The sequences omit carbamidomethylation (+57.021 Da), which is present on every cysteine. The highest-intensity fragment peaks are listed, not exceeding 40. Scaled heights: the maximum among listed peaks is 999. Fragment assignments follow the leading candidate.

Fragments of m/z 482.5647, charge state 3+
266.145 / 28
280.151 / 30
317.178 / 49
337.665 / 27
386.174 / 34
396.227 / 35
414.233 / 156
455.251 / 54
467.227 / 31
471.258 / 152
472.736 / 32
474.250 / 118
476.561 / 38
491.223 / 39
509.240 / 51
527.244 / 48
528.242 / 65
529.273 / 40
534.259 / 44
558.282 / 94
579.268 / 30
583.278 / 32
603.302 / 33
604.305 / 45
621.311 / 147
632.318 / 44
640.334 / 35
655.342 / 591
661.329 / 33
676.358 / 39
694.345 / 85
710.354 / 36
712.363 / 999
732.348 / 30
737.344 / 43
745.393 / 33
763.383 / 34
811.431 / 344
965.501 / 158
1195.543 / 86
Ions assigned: y5 621.311; y4 474.250; y10 1195.543; parent-18(3+) 476.561; b6 710.354; y3-17 386.174; b4 467.227; b10(2+) 579.268
Proposed sequence: HITDKDDFANNR
Confidence in the match: fairly confident, 90%
Other candidates: none in contention
Formula: C60H92N20O22
Calculated mass: 1444.6695 Da
Mass error: +1.9 ppm
Bond coverage: 6 of 11
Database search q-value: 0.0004
From protein: Calpain-7 (CAPN7, Q9Y6W3)
Residues: 592-603
Species: Homo sapiens

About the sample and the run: Sample organism: Homo sapiens. Tissue ground in liquid nitrogen, lysed in Triton X-100 buffer with protease inhibitors, acetone precipitated, trypsin digested, reduced and alkylated, desalted on Strata X SPE; Khib peptide enrichment for the modification analysis; timsTOF Pro LC-MS/MS. Protein digestion was performed with trypsin. MS/MS acquired on timsTOF Pro. Fragments with a clear isotope pattern were recalculated as singly charged ions.